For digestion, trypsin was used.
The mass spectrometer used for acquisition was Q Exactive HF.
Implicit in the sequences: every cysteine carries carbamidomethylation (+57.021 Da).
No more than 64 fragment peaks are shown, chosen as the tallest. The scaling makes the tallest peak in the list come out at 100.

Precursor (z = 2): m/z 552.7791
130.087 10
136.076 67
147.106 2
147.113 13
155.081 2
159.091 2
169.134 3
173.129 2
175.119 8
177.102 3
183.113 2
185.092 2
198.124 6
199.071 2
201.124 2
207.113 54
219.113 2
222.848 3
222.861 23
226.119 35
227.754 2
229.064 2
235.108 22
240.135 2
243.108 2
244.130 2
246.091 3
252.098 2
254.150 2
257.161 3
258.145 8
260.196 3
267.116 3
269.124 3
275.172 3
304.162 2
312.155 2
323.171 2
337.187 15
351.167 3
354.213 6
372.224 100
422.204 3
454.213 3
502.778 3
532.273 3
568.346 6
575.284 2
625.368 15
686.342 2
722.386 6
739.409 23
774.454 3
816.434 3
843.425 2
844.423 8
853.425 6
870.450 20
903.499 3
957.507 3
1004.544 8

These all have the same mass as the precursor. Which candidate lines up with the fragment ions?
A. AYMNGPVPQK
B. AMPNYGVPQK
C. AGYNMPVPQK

Choice A (AYMNGPVPQK). Count of matched b and y ions: 8 for A, 3 for B and 4 for C.

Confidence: 0.99
Peak identities: y3 372.224 | imm Y 136.076 | a2 207.113 | PQ internal 226.119 | y7 739.409 | b2 235.108 | y8 870.450 | y6 625.368 | y1 147.113 | y1-NH3 130.087 | y2-NH3 258.145 | y8-NH3 853.425 | y3-H2O 354.213 | PQ-CO internal 198.124 | y5 568.346 | y7-NH3 722.386 | NGP internal 269.124 | y2 275.172 | y2-H2O 257.161 | MN internal 246.091 | GP internal 155.081 | GPV internal 254.150